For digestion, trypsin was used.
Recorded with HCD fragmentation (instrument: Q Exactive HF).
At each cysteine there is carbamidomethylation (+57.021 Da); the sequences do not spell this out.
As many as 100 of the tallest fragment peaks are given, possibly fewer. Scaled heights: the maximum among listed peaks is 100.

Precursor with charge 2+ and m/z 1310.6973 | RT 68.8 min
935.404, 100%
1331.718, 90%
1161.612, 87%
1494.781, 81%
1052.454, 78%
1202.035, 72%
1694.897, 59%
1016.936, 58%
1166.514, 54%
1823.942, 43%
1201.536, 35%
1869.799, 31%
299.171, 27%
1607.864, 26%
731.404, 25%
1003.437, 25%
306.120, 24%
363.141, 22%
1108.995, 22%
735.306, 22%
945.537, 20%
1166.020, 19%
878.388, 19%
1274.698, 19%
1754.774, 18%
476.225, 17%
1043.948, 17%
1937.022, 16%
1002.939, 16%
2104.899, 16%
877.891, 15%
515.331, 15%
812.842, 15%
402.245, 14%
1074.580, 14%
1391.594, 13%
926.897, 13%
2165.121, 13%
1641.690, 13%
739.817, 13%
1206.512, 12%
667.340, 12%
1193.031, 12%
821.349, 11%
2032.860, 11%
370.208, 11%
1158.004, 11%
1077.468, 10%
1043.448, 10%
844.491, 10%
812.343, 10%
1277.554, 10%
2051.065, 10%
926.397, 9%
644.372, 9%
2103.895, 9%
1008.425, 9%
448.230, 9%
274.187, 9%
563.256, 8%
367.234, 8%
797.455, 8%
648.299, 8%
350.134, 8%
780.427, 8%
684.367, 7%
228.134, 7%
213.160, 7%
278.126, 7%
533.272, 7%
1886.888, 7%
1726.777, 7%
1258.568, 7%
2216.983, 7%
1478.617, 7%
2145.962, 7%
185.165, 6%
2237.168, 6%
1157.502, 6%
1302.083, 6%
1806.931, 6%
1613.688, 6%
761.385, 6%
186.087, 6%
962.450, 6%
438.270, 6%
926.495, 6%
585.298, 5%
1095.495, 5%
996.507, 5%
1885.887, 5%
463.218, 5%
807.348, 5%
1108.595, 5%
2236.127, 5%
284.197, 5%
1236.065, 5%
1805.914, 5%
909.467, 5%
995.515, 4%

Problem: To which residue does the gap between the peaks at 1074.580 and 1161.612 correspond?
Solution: Taking the difference yields 87.032, in agreement with serine (S), residue mass 87.032.

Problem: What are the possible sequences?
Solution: LVATANNLESLYGISETLSELQVR, probability 99%

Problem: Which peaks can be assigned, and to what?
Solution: 185.165 a2, 213.160 b2, 274.187 y2, 284.197 b3, 367.234 b4-H2O, 402.245 y3, 438.270 b5-H2O, 515.331 y4, 644.372 y5, 667.340 b7-NH3, 684.367 b7, 731.404 y6, 780.427 b8-NH3, 797.455 b8, 844.491 y7, 909.467 b9-NH3, 926.495 b9, 945.537 y8, 995.515 b10-H2O, 996.507 b10-NH3, 1074.580 y9, 1108.595 b11-H2O, 1161.612 y10, 1274.698 y11, 1331.718 y12, 1494.781 y13, 1607.864 y14, 1694.897 y15, 1805.914 y16-H2O, 1806.931 y16-H2O isotope, 1823.942 y16, 1937.022 y17, 2051.065 y18, 2165.121 y19

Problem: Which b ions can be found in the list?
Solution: b2, b3, b7, b8 and b9.

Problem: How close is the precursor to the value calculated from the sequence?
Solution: Calculation gives m/z 1310.6951, hence an error of +1.7 ppm.

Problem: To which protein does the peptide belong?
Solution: tRNA (guanine(46)-N(7))-methyltransferase (cbiT, P73547), residues 168 to 191.